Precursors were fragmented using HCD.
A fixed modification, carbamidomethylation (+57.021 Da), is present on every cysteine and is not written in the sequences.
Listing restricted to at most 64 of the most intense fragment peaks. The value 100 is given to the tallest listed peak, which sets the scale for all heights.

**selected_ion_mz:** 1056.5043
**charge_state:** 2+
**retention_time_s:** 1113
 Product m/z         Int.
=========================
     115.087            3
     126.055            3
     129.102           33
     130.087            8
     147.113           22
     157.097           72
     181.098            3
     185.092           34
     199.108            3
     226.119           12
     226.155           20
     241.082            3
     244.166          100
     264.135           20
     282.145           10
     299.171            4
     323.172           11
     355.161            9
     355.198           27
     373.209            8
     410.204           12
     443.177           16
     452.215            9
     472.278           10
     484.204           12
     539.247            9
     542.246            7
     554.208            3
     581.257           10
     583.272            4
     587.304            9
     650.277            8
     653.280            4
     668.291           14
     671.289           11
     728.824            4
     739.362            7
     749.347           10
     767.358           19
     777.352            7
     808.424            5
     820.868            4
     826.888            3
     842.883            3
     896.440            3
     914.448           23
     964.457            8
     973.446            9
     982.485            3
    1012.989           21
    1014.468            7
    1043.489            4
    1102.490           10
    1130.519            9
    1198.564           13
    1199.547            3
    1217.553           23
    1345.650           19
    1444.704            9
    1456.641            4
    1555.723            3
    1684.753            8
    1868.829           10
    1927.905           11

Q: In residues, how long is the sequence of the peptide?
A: Number of residues: 19.

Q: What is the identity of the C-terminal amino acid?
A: Lysine, i.e. K.

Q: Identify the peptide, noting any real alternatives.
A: SPPQEEVKSSEPTEDVEPK
Certainty: high, 99%
Other candidates: none in contention

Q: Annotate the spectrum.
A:
m/z 147.113: y1 +K
m/z 244.166: y2 +P
m/z 373.209: y3 +E
m/z 472.278: y4 +V
m/z 587.304: y5 +D
m/z 914.448: y8 +PTE
m/z 1043.489: y9 +E
m/z 1130.519: y10 +S
m/z 1217.553: y11 +S
m/z 1345.650: y12 +K
m/z 1927.905: y17
m/z 964.457: y17++
m/z 1012.989: y18++ +P
m/z 185.092: b2 +SP
m/z 282.145: b3 +P
m/z 410.204: b4 +Q
m/z 539.247: b5 +E
m/z 668.291: b6 +E
m/z 767.358: b7 +V
m/z 982.485: b9 +KS
m/z 1198.564: b11 +SE
m/z 820.868: b15++
m/z 1868.829: b17 +VE
m/z 129.102: y1-H2O
m/z 130.087: y1-NH3
m/z 226.155: y2-H2O
m/z 355.198: y3-H2O
m/z 896.440: y8-H2O
m/z 1199.547: y11-H2O
m/z 264.135: b3-H2O
m/z 650.277: b6-H2O
m/z 749.347: b7-H2O
m/z 157.097: a2
m/z 739.362: a7
m/z 181.098: internal-PT-H2O
m/z 199.108: internal-PT
m/z 226.119: internal-PQ
m/z 323.172: internal-PPQ
m/z 355.161: internal-PQE
m/z 443.177: internal-PTED
m/z 452.215: internal-PPQE
m/z 484.204: internal-PQEE
m/z 542.246: internal-PTEDV
m/z 581.257: internal-PPQEE
m/z 583.272: internal-PQEEV
m/z 671.289: internal-PTEDVE